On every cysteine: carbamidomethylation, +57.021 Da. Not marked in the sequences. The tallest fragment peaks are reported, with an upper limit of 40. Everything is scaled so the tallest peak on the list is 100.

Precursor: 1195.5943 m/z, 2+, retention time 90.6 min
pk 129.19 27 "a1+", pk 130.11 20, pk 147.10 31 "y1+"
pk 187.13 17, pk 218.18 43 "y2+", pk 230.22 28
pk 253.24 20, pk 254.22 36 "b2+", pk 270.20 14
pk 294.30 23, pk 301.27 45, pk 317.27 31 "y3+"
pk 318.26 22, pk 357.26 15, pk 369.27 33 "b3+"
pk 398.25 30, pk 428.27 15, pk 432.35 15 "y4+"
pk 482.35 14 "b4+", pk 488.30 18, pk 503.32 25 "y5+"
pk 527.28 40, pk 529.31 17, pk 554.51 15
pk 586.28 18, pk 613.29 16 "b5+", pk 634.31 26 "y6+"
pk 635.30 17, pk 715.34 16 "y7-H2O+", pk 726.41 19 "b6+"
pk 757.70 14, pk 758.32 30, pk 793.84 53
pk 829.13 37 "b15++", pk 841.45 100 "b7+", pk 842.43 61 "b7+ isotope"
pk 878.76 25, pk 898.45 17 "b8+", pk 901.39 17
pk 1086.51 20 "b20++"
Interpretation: RPDLMIDGPLQYDAAVMADVAK isolated at M+1
ID confidence: moderate
Other candidates: RPDLMIDGPLQ[Deamidated]YDAAVMADVAK (very weak)

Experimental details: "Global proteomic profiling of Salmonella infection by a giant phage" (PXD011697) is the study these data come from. Sampled organism(s): Salmonella phage SPN3US. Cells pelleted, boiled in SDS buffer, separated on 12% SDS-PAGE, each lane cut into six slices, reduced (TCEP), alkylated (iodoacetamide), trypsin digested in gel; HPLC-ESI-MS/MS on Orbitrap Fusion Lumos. Recorded for this sample: material: cells; medium: M9CA medium with glucose. The digesting enzyme was trypsin. Mass spectrometer: Orbitrap Fusion Lumos. Low-resolution MS/MS; allow 0.5 m/z on fragment masses.